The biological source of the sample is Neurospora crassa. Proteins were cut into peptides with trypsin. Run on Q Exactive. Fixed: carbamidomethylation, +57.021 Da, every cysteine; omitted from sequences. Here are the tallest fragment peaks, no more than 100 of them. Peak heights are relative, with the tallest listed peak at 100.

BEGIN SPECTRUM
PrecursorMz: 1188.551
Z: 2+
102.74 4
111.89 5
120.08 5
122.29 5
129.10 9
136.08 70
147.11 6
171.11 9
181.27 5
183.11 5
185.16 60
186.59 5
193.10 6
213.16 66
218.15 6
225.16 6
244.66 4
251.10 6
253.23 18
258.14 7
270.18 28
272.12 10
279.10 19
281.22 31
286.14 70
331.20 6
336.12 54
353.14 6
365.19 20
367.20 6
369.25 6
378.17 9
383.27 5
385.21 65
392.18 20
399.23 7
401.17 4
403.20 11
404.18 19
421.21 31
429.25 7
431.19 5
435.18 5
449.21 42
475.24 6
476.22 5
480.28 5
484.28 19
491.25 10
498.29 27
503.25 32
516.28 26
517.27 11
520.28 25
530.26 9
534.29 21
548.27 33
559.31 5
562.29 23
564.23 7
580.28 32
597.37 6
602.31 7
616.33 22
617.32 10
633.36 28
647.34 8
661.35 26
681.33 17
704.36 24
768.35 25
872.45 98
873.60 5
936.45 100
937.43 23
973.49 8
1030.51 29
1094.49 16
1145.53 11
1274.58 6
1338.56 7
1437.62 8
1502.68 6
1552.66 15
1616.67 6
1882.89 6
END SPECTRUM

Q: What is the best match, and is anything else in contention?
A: VLYDGLVDYEDGTPASTSQM[+15.9949]AK [99%]

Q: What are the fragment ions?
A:
129.10 → y1-H2O
136.08 → imm Y
147.11 → y1
185.16 → a2
213.16 → b2
218.15 → y2
270.18 → int. GLV
286.14 → int. DGL
336.12 → int. YDG
365.19 → y3
378.17 → int. VDY
385.21 → int. DGLV
392.18 → int. LYD
429.25 → y4-CH4SO
449.21 → int. LYDG
476.22 → y4-NH3
491.25 → b4
516.28 → y5-CH4SO
520.28 → a5
530.26 → b5-H2O
548.27 → b5
580.28 → y5
617.32 → y6-CH4SO
633.36 → a6
661.35 → b6
681.33 → y6
704.36 → y7-CH4SO
768.35 → y7
872.45 → y9-CH4SO
936.45 → y9
973.49 → y10-CH4SO
1030.51 → y11-CH4SO
1338.56 → y13
1616.67 → y15

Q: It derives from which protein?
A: Cytochrome c1, heme protein, mitochondrial (cyt-1, P07142), residues 237 to 258.

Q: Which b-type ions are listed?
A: b2, b4, b5 and b6.